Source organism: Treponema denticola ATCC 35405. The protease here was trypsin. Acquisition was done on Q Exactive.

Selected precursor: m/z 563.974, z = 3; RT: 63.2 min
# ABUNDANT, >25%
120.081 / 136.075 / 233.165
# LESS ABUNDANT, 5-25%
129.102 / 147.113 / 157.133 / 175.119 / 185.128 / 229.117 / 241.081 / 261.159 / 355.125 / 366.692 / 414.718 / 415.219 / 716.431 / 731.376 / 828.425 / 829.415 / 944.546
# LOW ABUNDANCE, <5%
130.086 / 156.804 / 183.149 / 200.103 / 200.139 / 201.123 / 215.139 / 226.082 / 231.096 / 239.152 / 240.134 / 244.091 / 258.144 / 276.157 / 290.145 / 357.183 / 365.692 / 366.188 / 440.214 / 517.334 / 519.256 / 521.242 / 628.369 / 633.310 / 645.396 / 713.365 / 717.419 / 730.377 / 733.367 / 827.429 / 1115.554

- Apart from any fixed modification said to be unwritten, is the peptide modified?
  No modifications to list.

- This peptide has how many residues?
  14 amino acid residues.

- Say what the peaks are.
  120.081 imm. F; 129.102 y1-H2O; 130.086 y1-NH3; 147.113 y1; 157.133 internal-IA-CO; 185.128 internal-IA; 200.103 internal-AQ; 201.123 internal-ID-CO; 226.082 internal-EN-H2O; 229.117 internal-ID; 233.165 a2; 244.091 internal-EN; 258.144 y2-H2O; 261.159 b2; 276.157 y2; 517.334 y4; 628.369 y5-NH3; 645.396 y5; 716.431 y6; 944.546 y8

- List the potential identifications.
  FLEENIDIAQKIEK
Estimated confidence: 99%

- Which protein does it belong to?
  Protein RecA (recA, P62221), residues 321 to 334.

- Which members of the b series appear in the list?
  b2.

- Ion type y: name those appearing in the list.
  y1, y2, y4, y5, y6 and y8.